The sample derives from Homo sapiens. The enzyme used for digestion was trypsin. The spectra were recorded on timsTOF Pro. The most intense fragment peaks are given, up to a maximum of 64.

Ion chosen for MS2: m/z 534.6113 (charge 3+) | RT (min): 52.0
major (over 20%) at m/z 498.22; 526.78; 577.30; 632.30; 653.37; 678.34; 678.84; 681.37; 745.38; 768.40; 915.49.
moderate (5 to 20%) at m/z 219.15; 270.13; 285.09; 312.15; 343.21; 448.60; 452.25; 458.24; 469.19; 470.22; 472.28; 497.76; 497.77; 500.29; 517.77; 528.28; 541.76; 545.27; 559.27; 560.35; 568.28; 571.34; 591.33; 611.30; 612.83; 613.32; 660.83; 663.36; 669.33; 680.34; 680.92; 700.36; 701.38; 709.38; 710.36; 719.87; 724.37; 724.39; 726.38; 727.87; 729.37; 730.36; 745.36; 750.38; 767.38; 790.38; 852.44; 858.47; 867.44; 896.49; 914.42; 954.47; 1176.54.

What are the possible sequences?
FVMATHGLLSSDAPR [firm]

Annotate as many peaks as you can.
[(219.15, "a2+"), (343.21, "y3+"), (458.24, "y4+"), (517.77, "y10-H2O++"), (526.78, "y10++"), (545.27, "y5+"), (577.30, "y11++"), (632.30, "y6+"), (669.33, "y13-H2O++"), (678.34, "y13++"), (678.84, "y13++ M+1"), (727.87, "y14++"), (745.38, "y7+"), (858.47, "y8+"), (915.49, "y9+")]

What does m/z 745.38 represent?
The peak at m/z 745.38 belongs to y7+, i.e. the last 7 residues (LSSDAPR), charge 1+.

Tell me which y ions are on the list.
y3, y4, y5, y6, y7, y8, y9, y10, y11, y13 and y14.